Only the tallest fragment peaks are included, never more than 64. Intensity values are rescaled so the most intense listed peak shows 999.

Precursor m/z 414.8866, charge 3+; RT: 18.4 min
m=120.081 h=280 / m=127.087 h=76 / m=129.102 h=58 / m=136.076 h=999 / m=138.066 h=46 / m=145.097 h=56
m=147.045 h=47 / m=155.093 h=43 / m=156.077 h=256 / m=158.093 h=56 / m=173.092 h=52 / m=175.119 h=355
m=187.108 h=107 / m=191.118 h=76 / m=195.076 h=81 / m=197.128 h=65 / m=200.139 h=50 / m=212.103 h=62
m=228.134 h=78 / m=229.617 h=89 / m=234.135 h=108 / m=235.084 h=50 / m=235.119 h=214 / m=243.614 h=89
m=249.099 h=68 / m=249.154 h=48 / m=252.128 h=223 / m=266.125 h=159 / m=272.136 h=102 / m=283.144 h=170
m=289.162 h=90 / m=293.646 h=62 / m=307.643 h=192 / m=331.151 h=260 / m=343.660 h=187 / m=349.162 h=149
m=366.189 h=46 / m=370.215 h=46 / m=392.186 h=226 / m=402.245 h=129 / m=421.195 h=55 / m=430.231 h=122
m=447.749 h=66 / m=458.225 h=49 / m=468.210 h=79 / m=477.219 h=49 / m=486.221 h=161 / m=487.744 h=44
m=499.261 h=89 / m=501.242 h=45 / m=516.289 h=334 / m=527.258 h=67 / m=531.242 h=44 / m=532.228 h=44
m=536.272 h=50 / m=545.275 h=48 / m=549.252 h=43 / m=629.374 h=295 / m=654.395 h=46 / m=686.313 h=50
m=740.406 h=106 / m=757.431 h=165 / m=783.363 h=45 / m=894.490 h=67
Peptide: HPNHQLNLNR (confidence 0.99)
PTMs: none; Elemental formula: C52H83N21O15; Theoretical neutral mass: 1241.6378 Da; Mass error: +0.2 ppm; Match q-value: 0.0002; From protein: Eukaryotic translation initiation factor 3 subunit 7 (PTSG_05090, F2UAH9); Protein positions: 188-197; Species: Salpingoeca rosetta; Neutral mass: 1241.638 Da; Stretches of unproven order: H1-P2
Explained peaks: y1 (175.12); y2 (289.16); y3 (402.25); y4 (516.29); y5 (629.37); y6 (757.43); y7 (894.49); y7++ (447.75); b2 (235.12); b3 (349.16); b4 (486.22); b4++ (243.61); b5++ (307.64); y1-NH3 (158.09); y2-NH3 (272.14); y4-NH3 (499.26); y6-NH3 (740.41); b3-H2O (331.15); b4-H2O (468.21); a4 (458.23); int PNHQ (477.22)

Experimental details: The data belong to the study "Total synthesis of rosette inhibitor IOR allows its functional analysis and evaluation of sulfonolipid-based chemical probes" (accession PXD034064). The study examines the function and protein binding partners of the bacterial sulfonolipid IOR-1A, an inhibitor of rosette formation in the choanoflagellate Salpingoeca rosetta. Synthetic photoaffinity IOR probes were applied to live cells or lysates of S. rosetta and of the bacteria Algoriphagus machipongonensis and Echinicola pacifica. After UV crosslinking, probe-bound proteins were enriched and identified by chemical proteomics. Protease used: trypsin.